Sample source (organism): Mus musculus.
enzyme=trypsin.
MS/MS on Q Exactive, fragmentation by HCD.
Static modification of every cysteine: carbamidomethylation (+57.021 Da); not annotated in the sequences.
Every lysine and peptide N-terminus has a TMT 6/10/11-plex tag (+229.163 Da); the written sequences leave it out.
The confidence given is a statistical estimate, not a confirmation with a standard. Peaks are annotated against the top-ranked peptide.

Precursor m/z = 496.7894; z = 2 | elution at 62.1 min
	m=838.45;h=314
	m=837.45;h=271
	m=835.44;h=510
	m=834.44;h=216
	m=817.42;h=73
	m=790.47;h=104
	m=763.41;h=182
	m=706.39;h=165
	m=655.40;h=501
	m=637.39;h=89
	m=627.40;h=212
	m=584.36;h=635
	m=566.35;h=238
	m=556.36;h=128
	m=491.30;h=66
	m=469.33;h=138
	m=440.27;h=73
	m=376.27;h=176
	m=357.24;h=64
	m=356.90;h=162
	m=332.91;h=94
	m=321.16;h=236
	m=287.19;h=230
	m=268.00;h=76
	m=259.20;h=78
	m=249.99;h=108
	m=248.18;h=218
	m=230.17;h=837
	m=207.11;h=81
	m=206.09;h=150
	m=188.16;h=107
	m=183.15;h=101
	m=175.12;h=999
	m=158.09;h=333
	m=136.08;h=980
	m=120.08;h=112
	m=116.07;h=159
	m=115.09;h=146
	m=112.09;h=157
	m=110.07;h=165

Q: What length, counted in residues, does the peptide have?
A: Number of residues: 7.

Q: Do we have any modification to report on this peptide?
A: None.

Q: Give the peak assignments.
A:
175.12	y1+ +R
706.39	y6+
287.19	b1+ +G
584.36	b4+ +PLS
655.40	b5+ +A
158.09	y1-NH3+
321.16	y2-NH3+
566.35	b4-H2O+
637.39	b5-H2O+
259.20	a1+
469.33	a3+
556.36	a4+
627.40	a5+
112.09	imm(R-NH3)
136.08	imm(Y)
230.17	cleaved tag

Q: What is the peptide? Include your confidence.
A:
  GPLSAYR (prob. 0.95)

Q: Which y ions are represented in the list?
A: y1 and y6.